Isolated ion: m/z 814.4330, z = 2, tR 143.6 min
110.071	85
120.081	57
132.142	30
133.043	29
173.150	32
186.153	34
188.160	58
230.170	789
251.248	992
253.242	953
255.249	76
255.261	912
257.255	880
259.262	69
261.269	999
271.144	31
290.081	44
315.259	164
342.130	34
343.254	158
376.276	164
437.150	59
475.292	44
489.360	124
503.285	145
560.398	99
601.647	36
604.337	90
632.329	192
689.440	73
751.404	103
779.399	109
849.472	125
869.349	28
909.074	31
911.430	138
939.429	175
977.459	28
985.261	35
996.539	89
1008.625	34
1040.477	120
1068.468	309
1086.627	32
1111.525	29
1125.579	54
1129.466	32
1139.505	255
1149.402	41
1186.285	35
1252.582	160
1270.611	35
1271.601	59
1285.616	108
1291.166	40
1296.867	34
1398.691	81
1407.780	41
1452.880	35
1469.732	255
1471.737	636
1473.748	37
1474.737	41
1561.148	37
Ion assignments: 120.081: immonium F, 133.043: immonium C(cam), 230.170: intact tag, 315.259: a1, 343.254: b1, 376.276: y1, 437.150: internal C(cam)EF, 475.292: a2, 489.360: y2, 503.285: b2, 560.398: y3, 604.337: a3, 632.329: b3, 689.440: y4, 751.404: a4, 779.399: b4, 849.472: y5, 911.430: a5, 939.429: b5, 996.539: y6, 1040.477: a6, 1068.468: b6, 1125.579: y7, 1139.505: b7, 1252.582: b8, 1285.616: y8
Candidates:
1) (tmt)-LC(cam)EFC(cam)EALK(tmt) [almost certain]
Formula: C66[13C]8H120N14[15N]2O20S2; Precursor mass error: -0.1 ppm; Share of listed intensity explained: 36%; Cleavages seen: 8 of 8; From protein: Tropomodulin (MGAL_10B039014, A0A8B6EPT1); Observed mass: 1626.851 Da; Order not fixed by the main ion series: none

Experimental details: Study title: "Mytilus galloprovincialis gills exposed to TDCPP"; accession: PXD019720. Organism: Mytilus galloprovincialis. Conditions of this sample: run type: fraction series; material: gills; mixed conditions: control, solvent control (acetone) and TDCPP 10 µg/L at 7 and 28 days; extract: high pH reversed-phase peptide fraction; fraction: fraction 5. The protease here was trypsin. Instrument used: LTQ Orbitrap Elite.